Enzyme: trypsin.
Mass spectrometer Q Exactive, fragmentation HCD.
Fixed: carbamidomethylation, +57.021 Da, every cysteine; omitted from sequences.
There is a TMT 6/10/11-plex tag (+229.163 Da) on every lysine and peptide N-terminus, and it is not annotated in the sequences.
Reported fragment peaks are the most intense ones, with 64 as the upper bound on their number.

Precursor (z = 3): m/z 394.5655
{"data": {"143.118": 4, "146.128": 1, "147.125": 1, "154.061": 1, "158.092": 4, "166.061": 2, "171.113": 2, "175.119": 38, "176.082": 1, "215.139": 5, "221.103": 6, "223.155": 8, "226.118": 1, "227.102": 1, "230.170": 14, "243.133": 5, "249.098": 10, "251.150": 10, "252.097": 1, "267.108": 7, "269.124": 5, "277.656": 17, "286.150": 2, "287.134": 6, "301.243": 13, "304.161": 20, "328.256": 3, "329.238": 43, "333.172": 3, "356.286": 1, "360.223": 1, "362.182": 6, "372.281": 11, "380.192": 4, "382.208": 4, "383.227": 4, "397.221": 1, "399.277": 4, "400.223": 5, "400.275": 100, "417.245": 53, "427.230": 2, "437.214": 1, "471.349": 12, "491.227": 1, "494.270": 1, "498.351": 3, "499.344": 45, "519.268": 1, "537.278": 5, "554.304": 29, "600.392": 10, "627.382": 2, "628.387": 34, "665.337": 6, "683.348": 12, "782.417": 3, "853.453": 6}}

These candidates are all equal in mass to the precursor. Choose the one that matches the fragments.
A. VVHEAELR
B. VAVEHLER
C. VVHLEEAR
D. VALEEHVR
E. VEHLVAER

Final answer: B, VAVEHLER. b and y ions matched: 6 for A, 14 for B, 4 for C, 6 for D and 5 for E.

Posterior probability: 0.99
Assignments:
143.12  AV-28 internal
158.09  y1-17
171.11  AV internal
175.12  y1
215.14  LE-28 internal
223.16  HL-28 internal
230.17  intact tag
243.13  LE internal
249.10  EH-18 internal
251.15  HL internal
267.11  EH internal
277.66  y4(2+)
286.15  y2-18
287.13  y2-17
301.24  a1
304.16  y2
329.24  b1
333.17  y5-18(2+)
362.18  EHL-18 internal
372.28  a2
380.19  EHL internal
383.23  b5(2+)
400.22  y3-17
400.28  b2
417.25  y3
427.23  y7(2+)
437.21  AVEH internal
471.35  a3
499.34  b3
537.28  y4-17
554.30  y4
600.39  a4
628.39  b4
665.34  y5-18
683.35  y5
782.42  y6
853.45  y7